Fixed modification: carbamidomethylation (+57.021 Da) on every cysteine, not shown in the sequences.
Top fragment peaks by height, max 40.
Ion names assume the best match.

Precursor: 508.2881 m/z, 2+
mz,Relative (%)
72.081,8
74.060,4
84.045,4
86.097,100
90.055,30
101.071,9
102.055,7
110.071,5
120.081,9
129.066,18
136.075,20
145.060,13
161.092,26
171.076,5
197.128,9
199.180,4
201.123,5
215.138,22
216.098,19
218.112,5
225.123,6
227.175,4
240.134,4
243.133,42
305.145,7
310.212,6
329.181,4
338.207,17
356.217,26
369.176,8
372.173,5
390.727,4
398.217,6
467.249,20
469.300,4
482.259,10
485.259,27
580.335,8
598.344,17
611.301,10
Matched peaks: y1 (90.055) | y2 (161.092) | y3 (218.112) | y4 (305.145) | b2 (243.133) | b3 (356.217) | b4 (485.259) | b5 (598.344) | b2-H2O (225.123) | b3-H2O (338.207) | b4-H2O (467.249) | b5-H2O (580.335) | a1 (102.055) | a2 (215.138) | int. GA-CO (101.071) | int. GA (129.066) | int. SG (145.060) | int. LI-CO (199.180) | int. IS (201.123) | int. SGA (216.098) | int. LI (227.175) | int. ISGA (329.181) | int. LIEI (469.300) | E-H2O immonium (84.045) | L/I immonium (86.097)
Possible sequences:
* ELIEIISGAA, probability 99%
Molecular formula: C45H78N10O16
Backbone bonds with an ion: 8 of 9
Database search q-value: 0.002
Measured neutral mass: 1014.562 Da
Specificity: one end was not made by the enzyme

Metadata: In terms of species, the sample is from Mus musculus. Experimental condition: genotype: wild type. The enzyme used for digestion was trypsin. The instrument was Q Exactive Plus, and the fragmentation method was HCD.